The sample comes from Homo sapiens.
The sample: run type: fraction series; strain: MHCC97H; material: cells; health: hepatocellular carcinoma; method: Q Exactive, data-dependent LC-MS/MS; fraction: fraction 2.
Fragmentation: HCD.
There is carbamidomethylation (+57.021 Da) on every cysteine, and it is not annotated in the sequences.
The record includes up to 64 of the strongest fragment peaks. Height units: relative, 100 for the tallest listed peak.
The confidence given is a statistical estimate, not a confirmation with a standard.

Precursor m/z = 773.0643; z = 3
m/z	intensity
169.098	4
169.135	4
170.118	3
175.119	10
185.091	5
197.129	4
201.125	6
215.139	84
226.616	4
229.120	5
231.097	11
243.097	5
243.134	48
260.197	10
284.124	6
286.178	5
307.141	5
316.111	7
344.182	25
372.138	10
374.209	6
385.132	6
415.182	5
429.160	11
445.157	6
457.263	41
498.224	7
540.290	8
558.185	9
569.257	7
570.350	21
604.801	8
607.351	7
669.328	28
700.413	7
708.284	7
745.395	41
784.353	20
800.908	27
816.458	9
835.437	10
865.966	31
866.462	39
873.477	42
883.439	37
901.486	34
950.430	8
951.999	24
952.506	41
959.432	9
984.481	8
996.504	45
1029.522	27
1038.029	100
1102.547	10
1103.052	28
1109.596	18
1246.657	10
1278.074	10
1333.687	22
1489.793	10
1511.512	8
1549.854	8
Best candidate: LEGDTALQGVSHIIVDEVHER (confidence 99%)
Modified residues: none
Formula: C99H161N29O35
Error: +0.0 ppm
Matched intensity: 68%
Cleavages seen: 15 of 20
Protein match: Putative ATP-dependent RNA helicase DHX57 (DHX57, Q6P158)
Protein positions: 653-673
Neutral mass: 2316.171 Da
Order not shown by the fragments: G3-D4, L7-Q8, G9-V10, V18-E20
Fragment matches: 175.119 (y1); 201.125 (internal EV-28); 215.139 (a2); 229.120 (internal EV); 243.134 (b2); 286.178 (internal TAL); 415.182 (b4); 498.224 (b5-18); 540.290 (y4); 569.257 (b6-18); 604.801 (b12^2); 669.328 (y5); 745.395 (y13^2); 784.353 (y6); 800.908 (y14-17^2); 865.966 (y15^2); 866.462 (y15^2+i); 883.439 (y7); 901.486 (y16^2); 951.999 (y17^2); 952.506 (y17^2+i); 984.481 (b10); 996.504 (y8); 1029.522 (y19-17^2); 1038.029 (y19^2); 1102.547 (y20^2); 1109.596 (y9); 1246.657 (y10); 1333.687 (y11); 1489.793 (y13)